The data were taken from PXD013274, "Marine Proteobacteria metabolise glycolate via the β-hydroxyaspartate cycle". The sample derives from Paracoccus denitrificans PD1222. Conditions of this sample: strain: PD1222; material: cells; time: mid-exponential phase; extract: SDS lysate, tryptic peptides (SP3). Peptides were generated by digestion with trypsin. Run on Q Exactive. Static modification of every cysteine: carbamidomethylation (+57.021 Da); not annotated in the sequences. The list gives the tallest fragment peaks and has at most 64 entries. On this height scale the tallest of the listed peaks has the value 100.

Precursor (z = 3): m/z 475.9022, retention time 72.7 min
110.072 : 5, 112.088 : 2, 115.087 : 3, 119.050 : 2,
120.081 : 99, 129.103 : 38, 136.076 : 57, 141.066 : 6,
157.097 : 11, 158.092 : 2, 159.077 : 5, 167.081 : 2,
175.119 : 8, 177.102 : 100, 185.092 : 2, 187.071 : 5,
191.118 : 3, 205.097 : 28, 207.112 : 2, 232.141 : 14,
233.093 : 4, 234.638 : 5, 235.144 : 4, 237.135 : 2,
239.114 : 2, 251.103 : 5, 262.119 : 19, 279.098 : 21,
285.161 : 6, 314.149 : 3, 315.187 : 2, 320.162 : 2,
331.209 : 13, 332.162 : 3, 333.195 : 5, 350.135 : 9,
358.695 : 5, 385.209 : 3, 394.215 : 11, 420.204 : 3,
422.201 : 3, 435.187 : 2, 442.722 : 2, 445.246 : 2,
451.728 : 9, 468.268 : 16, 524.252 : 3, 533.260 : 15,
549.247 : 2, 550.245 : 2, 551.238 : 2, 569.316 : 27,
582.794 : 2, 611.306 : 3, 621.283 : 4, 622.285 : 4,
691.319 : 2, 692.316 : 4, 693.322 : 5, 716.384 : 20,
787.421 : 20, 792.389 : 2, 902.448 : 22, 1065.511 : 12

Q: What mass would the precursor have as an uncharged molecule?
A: Evaluating 3 × (m/z − 1.00728) gives 1424.685 Da.

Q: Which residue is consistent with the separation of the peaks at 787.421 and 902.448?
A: Spacing 115.027 -> aspartate (D), residue mass 115.027.

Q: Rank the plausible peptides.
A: GFGVYDAFTHVGR [99%]

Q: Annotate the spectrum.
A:
* 110.072 = imm(H)
* 112.088 = imm(R-17)
* 120.081 = imm(F)
* 129.103 = int. GV-28
* 136.076 = imm(Y)
* 157.097 = int. GV
* 158.092 = y1-17
* 159.077 = int. DA-28
* 175.119 = y1
* 177.102 = a2
* 187.071 = int. DA
* 205.097 = b2
* 232.141 = y2
* 234.638 = y4(2+)
* 237.135 = int. HV
* 239.114 = int. TH
* 251.103 = int. YD-28
* 262.119 = b3
* 279.098 = int. YD
* 285.161 = y5(2+)
* 320.162 = int. GVY
* 331.209 = y3
* 350.135 = int. YDA
* 358.695 = y6(2+)
* 385.209 = y7-18(2+)
* 394.215 = y7(2+)
* 435.187 = int. GVYD
* 442.722 = y8-18(2+)
* 451.728 = y8(2+)
* 468.268 = y4
* 524.252 = b5
* 533.260 = y9(2+)
* 569.316 = y5
* 582.794 = y10(2+)
* 611.306 = y11(2+)
* 716.384 = y6
* 787.421 = y7
* 902.448 = y8
* 1065.511 = y9

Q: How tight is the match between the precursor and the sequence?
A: By calculation the m/z is 475.9018, which means an error of +0.8 ppm.